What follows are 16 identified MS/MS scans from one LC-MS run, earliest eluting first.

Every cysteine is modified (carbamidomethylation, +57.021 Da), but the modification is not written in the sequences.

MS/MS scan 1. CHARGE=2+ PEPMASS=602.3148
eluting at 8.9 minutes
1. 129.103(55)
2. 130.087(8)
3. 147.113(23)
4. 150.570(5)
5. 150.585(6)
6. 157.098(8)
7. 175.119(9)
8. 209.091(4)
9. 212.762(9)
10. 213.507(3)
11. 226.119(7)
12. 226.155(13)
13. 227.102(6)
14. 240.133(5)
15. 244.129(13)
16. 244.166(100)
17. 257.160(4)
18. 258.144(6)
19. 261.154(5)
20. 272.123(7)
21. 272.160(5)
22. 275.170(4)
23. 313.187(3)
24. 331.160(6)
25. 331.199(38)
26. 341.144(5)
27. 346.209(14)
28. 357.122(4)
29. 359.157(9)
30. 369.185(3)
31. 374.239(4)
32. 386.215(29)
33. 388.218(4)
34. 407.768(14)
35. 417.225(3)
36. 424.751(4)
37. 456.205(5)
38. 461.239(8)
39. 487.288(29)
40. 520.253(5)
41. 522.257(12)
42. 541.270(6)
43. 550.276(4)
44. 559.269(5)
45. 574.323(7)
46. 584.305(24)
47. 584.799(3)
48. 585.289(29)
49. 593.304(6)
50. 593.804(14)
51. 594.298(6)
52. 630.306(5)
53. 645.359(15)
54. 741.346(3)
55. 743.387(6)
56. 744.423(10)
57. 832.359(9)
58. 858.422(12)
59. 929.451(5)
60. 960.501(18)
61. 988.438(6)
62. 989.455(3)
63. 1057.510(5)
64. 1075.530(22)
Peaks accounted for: 147.113 y1; 275.170 y2; 346.209 y3; 461.239 y4; 574.323 y5; 645.359 y6; 744.423 y7; 960.501 y9; 1075.530 y10; 244.129 b2; 331.160 b3; 559.269 b5; 630.306 b6; 743.387 b7; 858.422 b8; 929.451 b9; 1057.510 b10; 129.103 y1-H2O; 130.087 y1-NH3; 257.160 y2-H2O; 258.144 y2-NH3; 226.119 b2-H2O; 227.102 b2-NH3; 541.270 b5-H2O; 520.253 b10-H2O++; 593.304 precursor-H2O++; 593.804 precursor-NH3++
Potential peptides: {"KDSEVALDAQK": 0.99}
Theoretical neutral mass: 1202.6143 Da
Matched intensity: 41%
Cleavages seen: 10 of 10
Taxon: Danio rerio

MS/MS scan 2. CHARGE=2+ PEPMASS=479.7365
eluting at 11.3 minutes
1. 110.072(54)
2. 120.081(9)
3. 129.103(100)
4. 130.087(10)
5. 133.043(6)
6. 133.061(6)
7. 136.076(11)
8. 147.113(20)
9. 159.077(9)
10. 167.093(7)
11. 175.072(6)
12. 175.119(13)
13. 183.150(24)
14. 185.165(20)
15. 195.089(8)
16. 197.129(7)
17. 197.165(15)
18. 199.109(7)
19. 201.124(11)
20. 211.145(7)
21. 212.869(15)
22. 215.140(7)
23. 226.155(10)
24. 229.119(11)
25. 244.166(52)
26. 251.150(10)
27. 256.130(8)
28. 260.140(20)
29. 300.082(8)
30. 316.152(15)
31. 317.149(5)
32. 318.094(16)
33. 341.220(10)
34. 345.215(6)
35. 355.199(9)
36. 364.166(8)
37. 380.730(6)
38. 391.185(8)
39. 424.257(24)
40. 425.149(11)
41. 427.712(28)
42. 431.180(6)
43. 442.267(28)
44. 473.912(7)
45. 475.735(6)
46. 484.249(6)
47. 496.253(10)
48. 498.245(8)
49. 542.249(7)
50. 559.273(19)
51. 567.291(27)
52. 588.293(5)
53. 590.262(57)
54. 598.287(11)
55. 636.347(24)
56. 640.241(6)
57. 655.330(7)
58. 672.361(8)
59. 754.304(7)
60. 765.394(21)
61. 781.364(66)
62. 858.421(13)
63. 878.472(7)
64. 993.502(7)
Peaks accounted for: 147.113 y1; 364.166 y3; 590.262 y5; 159.077 b2; 256.130 b3; 129.103 y1-H2O; 130.087 y1-NH3; 133.043 C(cam) immonium
Potential peptides: {"TGPIPECGK": 0.90}
Theoretical neutral mass: 957.4590 Da
Matched intensity: 22%
Cleavages seen: 5 of 8
Taxon: Danio rerio
Further peaks fit a co-eluting peptide: KIDSDLEGHPTPK/3 at m/z 479.58, with 244.166 y2; 345.215 y3; 442.267 y4; 559.273 b5; 636.347 y6; 672.361 b6; 765.394 y7; 858.421 b8; 878.472 y8; 993.502 y9

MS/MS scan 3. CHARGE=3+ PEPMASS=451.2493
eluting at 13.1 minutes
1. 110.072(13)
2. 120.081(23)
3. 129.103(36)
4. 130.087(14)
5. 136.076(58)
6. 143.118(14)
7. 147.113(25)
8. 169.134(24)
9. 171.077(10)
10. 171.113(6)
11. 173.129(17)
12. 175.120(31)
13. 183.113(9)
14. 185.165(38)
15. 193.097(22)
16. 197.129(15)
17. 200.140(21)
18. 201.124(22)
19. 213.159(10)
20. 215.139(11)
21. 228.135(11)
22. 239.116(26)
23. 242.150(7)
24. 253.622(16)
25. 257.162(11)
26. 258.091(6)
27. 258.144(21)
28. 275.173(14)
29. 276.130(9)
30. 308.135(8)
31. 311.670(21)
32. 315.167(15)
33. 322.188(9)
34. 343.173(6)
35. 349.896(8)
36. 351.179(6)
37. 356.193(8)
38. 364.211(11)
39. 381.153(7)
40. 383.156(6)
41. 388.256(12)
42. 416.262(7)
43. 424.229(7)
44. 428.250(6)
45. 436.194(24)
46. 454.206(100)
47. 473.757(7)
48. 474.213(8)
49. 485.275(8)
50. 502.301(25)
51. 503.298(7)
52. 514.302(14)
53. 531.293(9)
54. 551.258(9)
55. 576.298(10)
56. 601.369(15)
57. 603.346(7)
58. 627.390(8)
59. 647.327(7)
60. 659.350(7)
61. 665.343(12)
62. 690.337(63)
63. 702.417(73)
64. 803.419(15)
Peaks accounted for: 147.113 y1; 275.173 y2; 388.256 y3; 502.301 y4; 601.369 y5; 702.417 y6; 239.116 b2; 454.206 b4; 551.258 b5; 276.130 b5++; 129.103 y1-H2O; 130.087 y1-NH3; 257.162 y2-H2O; 258.144 y2-NH3; 485.275 y4-NH3; 308.135 b3-H2O; 436.194 b4-H2O; 315.167 int TVN; 356.193 int NLQ; 428.250 int TVNL; 110.072 H immonium
Potential peptides: {"THSQPVTVNLQK": 0.99}
Theoretical neutral mass: 1350.7256 Da
Matched intensity: 43%
Cleavages seen: 9 of 11
Taxon: Danio rerio

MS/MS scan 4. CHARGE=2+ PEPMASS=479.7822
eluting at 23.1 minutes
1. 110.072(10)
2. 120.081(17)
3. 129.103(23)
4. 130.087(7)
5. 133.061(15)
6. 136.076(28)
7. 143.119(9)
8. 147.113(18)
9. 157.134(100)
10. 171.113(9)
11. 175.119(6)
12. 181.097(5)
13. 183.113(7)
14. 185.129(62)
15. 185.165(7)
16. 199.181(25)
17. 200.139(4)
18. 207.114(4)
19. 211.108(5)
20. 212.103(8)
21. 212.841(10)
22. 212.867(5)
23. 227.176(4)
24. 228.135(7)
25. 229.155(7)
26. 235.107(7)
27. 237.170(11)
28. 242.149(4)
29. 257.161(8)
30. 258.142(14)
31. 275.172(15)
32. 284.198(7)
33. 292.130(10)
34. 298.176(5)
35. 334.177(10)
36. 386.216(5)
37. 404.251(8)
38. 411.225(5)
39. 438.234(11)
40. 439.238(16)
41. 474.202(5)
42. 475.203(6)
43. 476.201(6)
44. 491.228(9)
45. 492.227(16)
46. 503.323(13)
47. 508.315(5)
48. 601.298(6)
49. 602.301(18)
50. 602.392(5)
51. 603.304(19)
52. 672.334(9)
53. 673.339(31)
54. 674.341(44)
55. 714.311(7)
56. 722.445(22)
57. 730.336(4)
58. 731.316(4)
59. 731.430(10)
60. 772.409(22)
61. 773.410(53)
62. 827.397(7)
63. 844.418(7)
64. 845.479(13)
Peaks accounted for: 147.113 y1; 404.251 y4; 503.323 y5; 602.392 y6; 731.430 y7; 845.479 y8; 228.135 b2; 129.103 y1-H2O; 130.087 y1-NH3; 211.108 b2-NH3; 438.234 b4-H2O; 200.139 a2
Potential peptides: {"LNEVVSGLK": 0.85, "LNVEVKEK": 0.05}
Theoretical neutral mass: 957.5495 Da
Matched intensity: 14%
Cleavages seen: 6 of 8
Taxon: Danio rerio

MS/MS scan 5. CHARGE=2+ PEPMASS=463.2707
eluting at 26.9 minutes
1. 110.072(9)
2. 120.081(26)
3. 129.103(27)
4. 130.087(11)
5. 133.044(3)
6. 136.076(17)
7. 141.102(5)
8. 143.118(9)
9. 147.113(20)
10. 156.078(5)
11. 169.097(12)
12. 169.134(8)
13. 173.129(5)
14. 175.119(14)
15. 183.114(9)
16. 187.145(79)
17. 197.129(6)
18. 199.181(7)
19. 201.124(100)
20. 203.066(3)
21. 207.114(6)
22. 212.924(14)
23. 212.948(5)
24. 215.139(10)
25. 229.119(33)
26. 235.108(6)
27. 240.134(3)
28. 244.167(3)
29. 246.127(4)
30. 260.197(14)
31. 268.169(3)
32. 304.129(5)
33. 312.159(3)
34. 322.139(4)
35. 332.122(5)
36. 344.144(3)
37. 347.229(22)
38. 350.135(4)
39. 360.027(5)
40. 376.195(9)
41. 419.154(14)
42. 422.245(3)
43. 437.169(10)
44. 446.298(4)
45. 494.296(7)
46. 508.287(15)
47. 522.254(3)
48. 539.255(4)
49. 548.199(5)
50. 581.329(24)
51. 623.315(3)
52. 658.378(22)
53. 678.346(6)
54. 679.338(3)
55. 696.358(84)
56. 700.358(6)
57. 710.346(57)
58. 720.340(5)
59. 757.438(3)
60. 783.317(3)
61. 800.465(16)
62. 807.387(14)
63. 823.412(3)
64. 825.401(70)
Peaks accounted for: 147.113 y1; 347.229 y3; 446.298 y4; 658.378 y6; 169.097 b2; 268.169 b3; 129.103 y1-H2O; 130.087 y1-NH3; 215.139 y4-NH3++; 141.102 a2
Potential peptides: {"APVPDVLSK": 0.90}
Theoretical neutral mass: 924.5280 Da
Matched intensity: 15%
Cleavages seen: 5 of 8
Taxon: Danio rerio

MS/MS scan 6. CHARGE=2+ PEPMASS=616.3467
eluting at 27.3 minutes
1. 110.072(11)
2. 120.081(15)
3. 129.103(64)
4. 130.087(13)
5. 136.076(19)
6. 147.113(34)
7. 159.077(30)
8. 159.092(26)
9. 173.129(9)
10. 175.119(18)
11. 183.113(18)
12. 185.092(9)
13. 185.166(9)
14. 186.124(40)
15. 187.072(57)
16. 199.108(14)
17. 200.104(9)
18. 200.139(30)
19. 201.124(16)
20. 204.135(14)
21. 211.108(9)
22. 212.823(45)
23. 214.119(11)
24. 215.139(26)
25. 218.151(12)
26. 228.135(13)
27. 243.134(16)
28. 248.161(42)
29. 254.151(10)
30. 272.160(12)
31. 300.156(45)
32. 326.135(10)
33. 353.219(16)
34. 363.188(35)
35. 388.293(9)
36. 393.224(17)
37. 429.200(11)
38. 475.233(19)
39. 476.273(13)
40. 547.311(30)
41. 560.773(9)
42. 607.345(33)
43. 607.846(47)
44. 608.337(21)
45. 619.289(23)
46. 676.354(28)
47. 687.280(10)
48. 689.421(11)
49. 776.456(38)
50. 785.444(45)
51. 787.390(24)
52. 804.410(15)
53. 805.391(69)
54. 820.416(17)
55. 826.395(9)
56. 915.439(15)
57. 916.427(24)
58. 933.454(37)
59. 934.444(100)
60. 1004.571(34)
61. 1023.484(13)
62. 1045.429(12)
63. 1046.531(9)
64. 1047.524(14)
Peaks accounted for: 147.113 y1; 388.293 y3; 689.421 y6; 776.456 y7; 1004.571 y9; 228.135 b2; 129.103 y1-H2O; 130.087 y1-NH3; 211.108 b2-NH3; 326.135 b3-NH3; 826.395 b8-H2O; 200.139 a2; 607.345 precursor-H2O++; 607.846 precursor-H2O++ 13C
Potential peptides: {"QVDLSSVDLKK": 0.99}
Theoretical neutral mass: 1230.6820 Da
Matched intensity: 23%
Cleavages seen: 5 of 10
Taxon: Danio rerio
Further peaks fit a co-eluting peptide: DAIEQEAIDTK/2 at m/z 616.80, with 187.072 b2; 248.161 y2; 300.156 b3; 363.188 y3; 429.200 b4; 476.273 y4; 547.311 y5; 676.354 y6; 804.410 y7; 933.454 y8

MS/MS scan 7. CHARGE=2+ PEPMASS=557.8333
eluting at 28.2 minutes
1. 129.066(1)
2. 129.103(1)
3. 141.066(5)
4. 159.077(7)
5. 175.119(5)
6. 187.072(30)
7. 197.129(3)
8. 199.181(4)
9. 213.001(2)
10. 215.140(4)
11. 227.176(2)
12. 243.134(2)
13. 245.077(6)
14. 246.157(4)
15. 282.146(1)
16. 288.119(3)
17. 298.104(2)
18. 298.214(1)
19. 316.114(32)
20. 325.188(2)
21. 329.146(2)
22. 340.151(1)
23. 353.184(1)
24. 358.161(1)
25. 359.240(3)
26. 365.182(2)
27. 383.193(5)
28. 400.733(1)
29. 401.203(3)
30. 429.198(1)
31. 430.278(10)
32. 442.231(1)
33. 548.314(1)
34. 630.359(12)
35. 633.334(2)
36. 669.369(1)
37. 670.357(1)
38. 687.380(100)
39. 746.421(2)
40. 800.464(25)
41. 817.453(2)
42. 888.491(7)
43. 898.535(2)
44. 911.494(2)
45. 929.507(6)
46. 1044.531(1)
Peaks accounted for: 175.119 y1; 633.334 y6; 746.421 y7; 817.453 y8; 888.491 y9; 227.176 b2; 298.214 b3; 199.181 a2
Potential peptides: {"IIAALTAQASR": 0.90}
Theoretical neutral mass: 1113.6506 Da
Matched intensity: 8%
Cleavages seen: 5 of 10
Taxon: Danio rerio

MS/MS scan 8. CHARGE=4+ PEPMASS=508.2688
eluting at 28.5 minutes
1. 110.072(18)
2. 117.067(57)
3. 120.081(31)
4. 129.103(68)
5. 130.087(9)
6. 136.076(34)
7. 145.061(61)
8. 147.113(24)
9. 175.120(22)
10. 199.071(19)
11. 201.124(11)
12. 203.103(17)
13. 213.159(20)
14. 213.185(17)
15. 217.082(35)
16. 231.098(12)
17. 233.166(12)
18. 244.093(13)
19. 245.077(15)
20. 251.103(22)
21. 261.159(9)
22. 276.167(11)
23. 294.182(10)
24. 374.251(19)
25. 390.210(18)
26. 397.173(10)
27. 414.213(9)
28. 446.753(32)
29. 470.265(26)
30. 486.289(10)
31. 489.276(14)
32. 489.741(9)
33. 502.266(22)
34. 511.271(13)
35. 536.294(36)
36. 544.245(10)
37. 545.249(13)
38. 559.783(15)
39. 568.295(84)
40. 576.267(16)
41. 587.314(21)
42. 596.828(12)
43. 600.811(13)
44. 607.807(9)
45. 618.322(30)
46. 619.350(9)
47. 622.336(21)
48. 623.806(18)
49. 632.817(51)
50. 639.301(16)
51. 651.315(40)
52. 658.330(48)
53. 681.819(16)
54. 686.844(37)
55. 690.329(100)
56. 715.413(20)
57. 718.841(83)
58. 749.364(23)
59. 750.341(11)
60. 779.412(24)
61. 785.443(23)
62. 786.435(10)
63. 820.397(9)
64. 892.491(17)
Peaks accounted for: 147.113 y1; 374.251 y3; 489.276 y4; 618.322 y5; 749.364 y6; 820.397 y7; 489.741 y9++; 502.266 y14+++; 470.265 b8++; 129.103 y1-H2O; 130.087 y1-NH3; 596.828 b11-H2O++; 110.072 H immonium
Potential peptides: {"KLM[Oxidation]HQTALLGTAMEDARK": 0.90}
Theoretical neutral mass: 2029.0449 Da
Matched intensity: 18%
Cleavages seen: 9 of 17
Taxon: Danio rerio

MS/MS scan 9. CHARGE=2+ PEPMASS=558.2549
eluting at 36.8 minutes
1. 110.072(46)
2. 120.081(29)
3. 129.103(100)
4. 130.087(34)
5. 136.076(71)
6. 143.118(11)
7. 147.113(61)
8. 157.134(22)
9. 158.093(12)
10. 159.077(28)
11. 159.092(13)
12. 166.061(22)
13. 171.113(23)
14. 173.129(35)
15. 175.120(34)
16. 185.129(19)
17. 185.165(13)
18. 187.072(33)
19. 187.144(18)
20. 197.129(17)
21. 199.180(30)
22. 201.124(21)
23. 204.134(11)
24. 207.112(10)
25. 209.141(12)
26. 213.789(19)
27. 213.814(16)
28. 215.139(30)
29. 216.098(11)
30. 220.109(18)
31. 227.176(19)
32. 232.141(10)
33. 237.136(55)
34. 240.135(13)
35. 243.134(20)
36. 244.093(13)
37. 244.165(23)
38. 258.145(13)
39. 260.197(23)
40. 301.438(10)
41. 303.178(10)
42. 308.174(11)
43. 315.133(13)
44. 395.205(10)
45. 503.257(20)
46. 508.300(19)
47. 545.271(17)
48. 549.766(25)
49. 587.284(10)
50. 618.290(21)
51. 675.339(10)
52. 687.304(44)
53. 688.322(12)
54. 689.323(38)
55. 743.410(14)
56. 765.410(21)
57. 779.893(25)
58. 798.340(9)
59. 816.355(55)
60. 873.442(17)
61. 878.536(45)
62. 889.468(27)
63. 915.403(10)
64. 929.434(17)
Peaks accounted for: 175.120 y1; 232.141 y2; 395.205 y3; 816.355 y6; 929.434 y7; 187.072 b2; 158.093 y1-NH3; 798.340 y6-H2O; 159.077 a2; 136.076 Y immonium
Potential peptides: {"DALEEYYGR": 0.99}
Theoretical neutral mass: 1114.4931 Da
Matched intensity: 18%
Cleavages seen: 5 of 8
Taxon: Danio rerio

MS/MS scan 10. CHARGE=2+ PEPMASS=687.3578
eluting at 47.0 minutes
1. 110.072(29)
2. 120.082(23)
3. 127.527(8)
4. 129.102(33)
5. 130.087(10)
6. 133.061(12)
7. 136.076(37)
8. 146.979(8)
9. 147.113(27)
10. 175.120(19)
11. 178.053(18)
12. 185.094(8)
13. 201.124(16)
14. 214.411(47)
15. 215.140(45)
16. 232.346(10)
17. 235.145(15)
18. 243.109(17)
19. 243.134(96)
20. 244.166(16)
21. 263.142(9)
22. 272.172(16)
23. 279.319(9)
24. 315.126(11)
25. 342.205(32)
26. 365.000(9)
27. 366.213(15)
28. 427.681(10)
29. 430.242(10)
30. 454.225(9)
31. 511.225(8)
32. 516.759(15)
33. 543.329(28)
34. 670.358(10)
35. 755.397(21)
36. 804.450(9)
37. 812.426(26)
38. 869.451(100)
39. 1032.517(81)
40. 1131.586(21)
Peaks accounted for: 175.120 y1; 272.172 y2; 430.242 y4; 543.329 y5; 755.397 y7; 812.426 y8; 869.451 y9; 1032.517 y10; 516.759 y10++; 1131.586 y11; 243.134 b2; 342.205 b3; 215.140 a2; 201.124 int LS; 235.145 int VY-CO; 263.142 int VY; 136.076 Y immonium
Potential peptides: {"LEVYGGPDLSAPR": 0.99}
Theoretical neutral mass: 1372.6987 Da
Matched intensity: 62%
Cleavages seen: 9 of 12
Taxon: Danio rerio

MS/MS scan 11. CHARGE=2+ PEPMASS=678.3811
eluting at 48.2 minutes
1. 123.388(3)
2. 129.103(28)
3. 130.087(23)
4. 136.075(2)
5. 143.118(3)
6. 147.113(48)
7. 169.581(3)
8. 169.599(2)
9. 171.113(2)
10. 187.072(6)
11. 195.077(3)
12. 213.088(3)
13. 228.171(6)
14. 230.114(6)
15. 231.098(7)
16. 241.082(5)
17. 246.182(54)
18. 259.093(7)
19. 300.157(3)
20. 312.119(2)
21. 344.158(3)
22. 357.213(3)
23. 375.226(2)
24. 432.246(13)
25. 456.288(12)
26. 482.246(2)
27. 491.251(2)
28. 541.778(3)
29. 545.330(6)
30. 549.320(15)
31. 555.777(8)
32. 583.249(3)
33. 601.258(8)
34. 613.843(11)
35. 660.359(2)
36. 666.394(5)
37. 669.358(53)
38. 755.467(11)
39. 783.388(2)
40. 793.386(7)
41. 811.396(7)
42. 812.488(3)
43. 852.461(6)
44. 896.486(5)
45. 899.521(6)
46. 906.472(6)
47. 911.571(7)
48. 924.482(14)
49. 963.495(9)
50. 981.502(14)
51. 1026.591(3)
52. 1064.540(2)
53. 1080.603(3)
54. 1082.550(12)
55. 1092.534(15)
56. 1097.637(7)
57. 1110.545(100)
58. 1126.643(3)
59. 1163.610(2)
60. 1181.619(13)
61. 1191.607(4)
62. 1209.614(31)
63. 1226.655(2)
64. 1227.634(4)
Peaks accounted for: 147.113 y1; 246.182 y2; 812.488 y7; 899.521 y8; 1126.643 y10; 230.114 b2; 344.158 b3; 129.103 y1-H2O; 130.087 y1-NH3; 228.171 y2-H2O; 213.088 b2-NH3
Potential peptides: {"TQNISPLELNVK": 0.98}
Theoretical neutral mass: 1354.7456 Da
Matched intensity: 27%
Cleavages seen: 6 of 11
Taxon: Danio rerio

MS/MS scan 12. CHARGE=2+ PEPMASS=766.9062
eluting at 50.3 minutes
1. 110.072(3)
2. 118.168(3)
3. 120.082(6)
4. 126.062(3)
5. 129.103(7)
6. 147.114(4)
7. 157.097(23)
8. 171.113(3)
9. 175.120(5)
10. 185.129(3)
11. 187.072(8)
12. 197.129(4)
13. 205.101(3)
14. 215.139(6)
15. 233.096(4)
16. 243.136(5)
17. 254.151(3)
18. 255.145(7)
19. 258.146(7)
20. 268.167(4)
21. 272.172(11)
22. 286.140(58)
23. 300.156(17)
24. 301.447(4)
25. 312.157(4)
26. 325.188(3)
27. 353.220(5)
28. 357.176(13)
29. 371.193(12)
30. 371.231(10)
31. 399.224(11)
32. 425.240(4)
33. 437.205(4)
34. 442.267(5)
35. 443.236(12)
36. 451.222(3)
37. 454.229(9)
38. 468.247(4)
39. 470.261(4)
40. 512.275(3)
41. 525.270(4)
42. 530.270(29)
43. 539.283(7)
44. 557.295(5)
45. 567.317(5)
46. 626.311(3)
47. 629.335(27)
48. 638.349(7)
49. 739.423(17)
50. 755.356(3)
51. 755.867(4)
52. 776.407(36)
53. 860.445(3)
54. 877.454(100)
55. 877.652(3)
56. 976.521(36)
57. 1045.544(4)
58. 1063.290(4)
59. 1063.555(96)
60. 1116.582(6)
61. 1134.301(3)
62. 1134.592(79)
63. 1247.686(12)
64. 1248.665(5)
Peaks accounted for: 175.120 y1; 272.172 y2; 443.236 y4; 530.270 y5; 629.335 y6; 776.407 y7; 877.454 y8; 976.521 y9; 1063.555 y10; 1134.592 y11; 1247.686 y12; 157.097 b2; 286.140 b3; 399.224 b4; 470.261 b5; 557.295 b6; 255.145 y2-NH3; 1045.544 y10-H2O; 1116.582 y11-H2O; 539.283 b6-H2O; 638.349 b7-H2O; 129.103 a2; 258.146 a3; 371.231 a4; 442.267 a5; 185.129 int IA; 187.072 int GE; 215.139 int EI-CO; 243.136 int EI; 300.156 int GEI; 371.193 int GEIA; 120.082 F immonium
Potential peptides: {"VGEIASVTFVSGNPR": 0.99}
Theoretical neutral mass: 1531.7995 Da
Matched intensity: 82%
Cleavages seen: 12 of 14
Taxon: Danio rerio

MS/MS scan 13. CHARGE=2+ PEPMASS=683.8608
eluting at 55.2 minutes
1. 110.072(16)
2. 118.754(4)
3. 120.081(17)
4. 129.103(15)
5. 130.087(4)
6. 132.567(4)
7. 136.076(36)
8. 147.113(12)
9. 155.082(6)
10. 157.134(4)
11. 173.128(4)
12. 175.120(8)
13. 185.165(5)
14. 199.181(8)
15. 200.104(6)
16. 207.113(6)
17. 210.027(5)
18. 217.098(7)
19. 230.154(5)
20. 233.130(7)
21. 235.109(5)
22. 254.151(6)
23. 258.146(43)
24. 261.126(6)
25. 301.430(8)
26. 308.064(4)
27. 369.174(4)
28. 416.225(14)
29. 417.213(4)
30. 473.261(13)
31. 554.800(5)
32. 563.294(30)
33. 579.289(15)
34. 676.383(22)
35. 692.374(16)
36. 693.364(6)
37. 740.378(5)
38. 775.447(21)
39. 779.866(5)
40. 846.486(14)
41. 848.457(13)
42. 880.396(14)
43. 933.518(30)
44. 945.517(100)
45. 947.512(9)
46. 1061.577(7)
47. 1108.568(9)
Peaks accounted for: 175.120 y1; 563.294 y5; 676.383 y6; 775.447 y7; 846.486 y8; 933.518 y9; 1061.577 y10; 235.109 b2; 217.098 b2-H2O; 207.113 a2; 258.146 int SAV; 120.081 F immonium
Potential peptides: {"FSAQSAVLPSGFR": 0.99}
Theoretical neutral mass: 1365.7041 Da
Matched intensity: 35%
Cleavages seen: 8 of 12
Taxon: Danio rerio

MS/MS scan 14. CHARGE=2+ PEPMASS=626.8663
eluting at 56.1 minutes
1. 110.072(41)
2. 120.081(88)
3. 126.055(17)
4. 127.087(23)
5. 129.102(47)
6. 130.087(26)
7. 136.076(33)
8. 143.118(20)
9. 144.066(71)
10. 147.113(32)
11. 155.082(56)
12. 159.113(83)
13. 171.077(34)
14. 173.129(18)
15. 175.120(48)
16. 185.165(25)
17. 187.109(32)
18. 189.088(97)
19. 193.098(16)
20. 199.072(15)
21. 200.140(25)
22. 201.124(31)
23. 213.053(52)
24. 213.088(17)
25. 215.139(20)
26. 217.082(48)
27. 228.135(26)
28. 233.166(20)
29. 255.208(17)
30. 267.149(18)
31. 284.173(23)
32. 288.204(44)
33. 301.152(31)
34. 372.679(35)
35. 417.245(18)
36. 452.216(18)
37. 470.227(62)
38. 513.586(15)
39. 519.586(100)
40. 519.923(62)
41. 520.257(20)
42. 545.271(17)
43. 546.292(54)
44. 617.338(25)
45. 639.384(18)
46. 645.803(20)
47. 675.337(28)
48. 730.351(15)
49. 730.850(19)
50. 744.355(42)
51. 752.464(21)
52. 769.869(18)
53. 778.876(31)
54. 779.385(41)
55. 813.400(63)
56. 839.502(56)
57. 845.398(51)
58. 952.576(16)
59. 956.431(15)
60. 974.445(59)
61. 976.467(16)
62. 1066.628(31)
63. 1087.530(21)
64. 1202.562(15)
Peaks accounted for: 147.113 y1; 284.173 y2; 639.384 y5; 752.464 y6; 839.502 y7; 1066.628 y9; 187.109 b2; 301.152 b3; 129.102 y1-H2O; 130.087 y1-NH3; 267.149 y2-NH3; 159.113 a2; 110.072 H immonium
Potential peptides: {"SVNLSLLELHK": 0.99}
Theoretical neutral mass: 1251.7187 Da
Matched intensity: 21%
Cleavages seen: 7 of 10
Taxon: Danio rerio

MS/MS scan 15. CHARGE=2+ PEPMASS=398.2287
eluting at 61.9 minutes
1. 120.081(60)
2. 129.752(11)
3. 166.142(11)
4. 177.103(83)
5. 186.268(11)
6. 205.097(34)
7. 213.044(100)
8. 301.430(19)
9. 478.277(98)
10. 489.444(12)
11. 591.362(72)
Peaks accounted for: 478.277 y4; 591.362 y5; 205.097 b2; 177.103 a2; 120.081 F immonium
Potential peptides: {"GFLGVFR": 0.90}
Theoretical neutral mass: 794.4439 Da
Matched intensity: 68%
Cleavages seen: 2 of 6
Taxon: Danio rerio

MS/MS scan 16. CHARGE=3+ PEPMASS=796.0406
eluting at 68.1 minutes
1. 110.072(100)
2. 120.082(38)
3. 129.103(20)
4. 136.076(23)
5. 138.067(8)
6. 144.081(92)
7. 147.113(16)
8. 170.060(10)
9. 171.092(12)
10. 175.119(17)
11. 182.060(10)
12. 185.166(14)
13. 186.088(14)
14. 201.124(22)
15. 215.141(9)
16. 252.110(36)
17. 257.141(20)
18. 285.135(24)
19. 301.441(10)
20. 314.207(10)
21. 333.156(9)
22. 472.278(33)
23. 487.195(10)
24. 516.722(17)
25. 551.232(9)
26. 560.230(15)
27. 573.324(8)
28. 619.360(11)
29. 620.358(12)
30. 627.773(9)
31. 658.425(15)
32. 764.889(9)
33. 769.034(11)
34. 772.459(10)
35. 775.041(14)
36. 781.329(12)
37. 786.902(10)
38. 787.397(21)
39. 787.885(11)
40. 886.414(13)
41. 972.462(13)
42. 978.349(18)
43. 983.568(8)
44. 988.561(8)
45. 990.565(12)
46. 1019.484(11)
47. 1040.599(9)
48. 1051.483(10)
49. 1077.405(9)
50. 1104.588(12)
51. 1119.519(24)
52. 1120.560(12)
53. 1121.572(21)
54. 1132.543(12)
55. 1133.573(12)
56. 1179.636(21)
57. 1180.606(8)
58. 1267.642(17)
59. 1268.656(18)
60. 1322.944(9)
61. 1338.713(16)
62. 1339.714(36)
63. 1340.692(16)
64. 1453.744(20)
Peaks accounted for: 175.119 y1; 658.425 y6; 772.459 y7; 1104.588 y11; 1267.642 y12; 1051.483 y19++; 285.135 b2; 487.195 b4; 781.329 b6; 516.722 b8++; 560.230 b9++; 983.568 y10-CH4SO; 551.232 b9-H2O++; 257.141 a2; 110.072 H immonium; 120.082 F immonium; 136.076 Y immonium; 1268.656 y12 13C
Potential peptides: {"HFSDFFHNSYGGM[Oxidation]ANSALVIR": 0.90}
Theoretical neutral mass: 2385.0960 Da
Matched intensity: 34%
Cleavages seen: 9 of 20
Taxon: Danio rerio

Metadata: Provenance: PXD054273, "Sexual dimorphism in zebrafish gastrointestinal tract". Sample: Danio rerio. Recorded for this sample: material: gastrointestinal tract. The protease here was trypsin. Instrument used: Q Exactive HF. Fragmentation used: HCD.